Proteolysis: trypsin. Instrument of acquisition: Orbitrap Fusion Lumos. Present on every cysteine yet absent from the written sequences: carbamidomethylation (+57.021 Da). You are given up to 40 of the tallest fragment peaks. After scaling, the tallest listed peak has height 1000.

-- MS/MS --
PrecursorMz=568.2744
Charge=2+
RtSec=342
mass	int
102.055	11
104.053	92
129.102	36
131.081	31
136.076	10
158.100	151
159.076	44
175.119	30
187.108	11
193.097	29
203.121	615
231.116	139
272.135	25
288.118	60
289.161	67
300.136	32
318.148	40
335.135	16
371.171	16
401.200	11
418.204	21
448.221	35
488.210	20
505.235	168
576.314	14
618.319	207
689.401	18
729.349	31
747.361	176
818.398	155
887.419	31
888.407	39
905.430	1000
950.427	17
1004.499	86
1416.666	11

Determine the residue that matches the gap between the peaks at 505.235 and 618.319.
It works out to 113.084, which fits leucine or isoleucine (L/I) (residue mass 113.084).

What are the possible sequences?
MVSAEISENR (confidence 99%)

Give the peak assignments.
175.12 y1 | 289.16 y2 | 418.20 y3 | 505.24 y4 | 618.32 y5 | 747.36 y6 | 818.40 y7 | 905.43 y8 | 1004.50 y9 | 231.12 b2 | 318.15 b3 | 272.14 y2-17 | 488.21 y4-17 | 729.35 y6-18 | 887.42 y8-18 | 888.41 y8-17 | 300.14 b3-18 | 371.17 b4-18 | 203.12 a2 | 131.08 internal SA-28 | 159.08 internal SA | 187.11 internal VS | 288.12 internal SAE | 401.20 internal SAEI | 102.06 immonium E | 104.05 immonium M

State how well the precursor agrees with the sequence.
The theoretical m/z is 568.2742, which gives an error of +0.3 ppm.

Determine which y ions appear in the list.
y1, y2, y3, y4, y5, y6, y7, y8 and y9.